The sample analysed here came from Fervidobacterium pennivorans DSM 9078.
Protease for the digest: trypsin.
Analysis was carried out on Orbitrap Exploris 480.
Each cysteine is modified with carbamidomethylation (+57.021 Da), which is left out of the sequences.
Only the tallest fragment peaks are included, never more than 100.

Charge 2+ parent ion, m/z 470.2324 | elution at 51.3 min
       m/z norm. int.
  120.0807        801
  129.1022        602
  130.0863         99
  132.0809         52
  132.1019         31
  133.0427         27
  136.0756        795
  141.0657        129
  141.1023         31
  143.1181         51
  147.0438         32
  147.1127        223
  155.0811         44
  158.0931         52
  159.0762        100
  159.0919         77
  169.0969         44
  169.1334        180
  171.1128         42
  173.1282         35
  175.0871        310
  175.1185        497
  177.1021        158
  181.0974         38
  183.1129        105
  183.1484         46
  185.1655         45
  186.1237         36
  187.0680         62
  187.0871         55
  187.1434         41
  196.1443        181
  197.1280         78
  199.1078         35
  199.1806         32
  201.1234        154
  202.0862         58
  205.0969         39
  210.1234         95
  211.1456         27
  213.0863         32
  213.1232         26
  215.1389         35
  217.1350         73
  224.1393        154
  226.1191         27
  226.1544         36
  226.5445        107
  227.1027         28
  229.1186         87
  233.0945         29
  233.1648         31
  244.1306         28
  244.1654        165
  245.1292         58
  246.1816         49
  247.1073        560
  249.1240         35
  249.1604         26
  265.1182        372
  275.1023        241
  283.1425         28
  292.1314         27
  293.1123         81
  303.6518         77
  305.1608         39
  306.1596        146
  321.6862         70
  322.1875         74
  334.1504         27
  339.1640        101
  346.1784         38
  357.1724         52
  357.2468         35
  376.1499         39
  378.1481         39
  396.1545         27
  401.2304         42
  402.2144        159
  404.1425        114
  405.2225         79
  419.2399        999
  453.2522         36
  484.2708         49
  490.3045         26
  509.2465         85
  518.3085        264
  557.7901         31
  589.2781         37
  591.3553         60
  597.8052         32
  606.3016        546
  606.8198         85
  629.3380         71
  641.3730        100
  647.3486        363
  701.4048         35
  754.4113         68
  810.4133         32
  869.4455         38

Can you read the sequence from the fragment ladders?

Precursor (2+) at m/z 470.2324: neutral mass 938.450 Da.

y-ion series, C-terminus onward, starting at 19.018 (water plus a proton):
y1 175.1185: +156.1007 = R
y2 322.1875: +147.0690 = F
y3 419.2399: +97.0524 = P
y4 518.3085: +99.0686 = V
y5 647.3486: +129.0401 = E
y6 810.4133: +163.0647 = Y
Subtracting the last y ion from MH+: 129.04 = E

Assigned peptide EYEVPFR, theoretical mass 938.450 Da.

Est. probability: 99%
Peaks accounted for: 120.0807 is imm. F, 136.0756 is imm. Y, 158.0931 is y1-NH3, 169.1334 is internal-VP-CO, 175.1185 is y1, 197.1280 is internal-VP, 201.1234 is internal-EV-CO, 217.1350 is internal-PF-CO, 229.1186 is internal-EV, 245.1292 is internal-PF, 265.1182 is a2, 275.1023 is b2-H2O, 293.1123 is b2, 305.1608 is y2-NH3, 322.1875 is y2, 401.2304 is y3-H2O, 402.2144 is y3-NH3, 404.1425 is b3-H2O, 419.2399 is y3, 518.3085 is y4, 629.3380 is y5-H2O, 647.3486 is y5, 810.4133 is y6